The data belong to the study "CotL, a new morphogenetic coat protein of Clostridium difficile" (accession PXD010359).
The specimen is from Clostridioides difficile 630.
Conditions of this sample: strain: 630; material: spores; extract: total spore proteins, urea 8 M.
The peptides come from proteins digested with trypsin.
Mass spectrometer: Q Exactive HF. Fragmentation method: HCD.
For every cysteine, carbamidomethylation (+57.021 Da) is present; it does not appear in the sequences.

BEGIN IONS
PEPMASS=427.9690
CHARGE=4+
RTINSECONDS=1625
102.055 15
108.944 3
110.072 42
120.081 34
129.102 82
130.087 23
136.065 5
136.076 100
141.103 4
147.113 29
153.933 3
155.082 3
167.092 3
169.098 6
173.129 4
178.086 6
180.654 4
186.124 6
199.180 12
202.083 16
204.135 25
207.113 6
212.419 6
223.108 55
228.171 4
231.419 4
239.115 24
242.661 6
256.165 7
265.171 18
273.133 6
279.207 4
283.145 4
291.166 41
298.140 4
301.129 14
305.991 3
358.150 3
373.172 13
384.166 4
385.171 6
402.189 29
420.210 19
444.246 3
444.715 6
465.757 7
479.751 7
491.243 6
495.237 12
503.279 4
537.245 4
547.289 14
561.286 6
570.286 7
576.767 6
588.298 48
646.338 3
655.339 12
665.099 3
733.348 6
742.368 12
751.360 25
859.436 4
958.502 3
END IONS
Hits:
* VKESLYTHYPAESGK (99%)
Modifications: none
Molecular formula: C77H117N19O25
Precursor error: +0.1 ppm
Matched intensity: 65%
Bonds covered: 12 of 14
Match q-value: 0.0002
Organism: Clostridioides difficile
Residues the ladder does not order: V1-K2, E3-S4
Assigned peaks: 147.113 is y1, 204.135 is y2, 291.166 is y3, 420.210 is y4, 491.243 is y5, 588.298 is y6, 751.360 is y7, 444.715 is y8^2, 495.237 is y9^2, 576.767 is y10^2, 228.171 is b2, 444.246 is b4, 958.502 is b8, 479.751 is b8^2, 561.286 is b9^2, 129.102 is y1-18, 130.087 is y1-17, 186.124 is y2-18, 570.286 is y6-18, 733.348 is y7-18, 141.103 is internal-PA-28, 169.098 is internal-PA, 239.115 is internal-TH, 273.133 is internal-HY-28, 298.140 is internal-PAE, 301.129 is internal-HY, 385.171 is internal-PAES, 102.055 is Imm-E, 110.072 is Imm-H, 136.076 is Imm-Y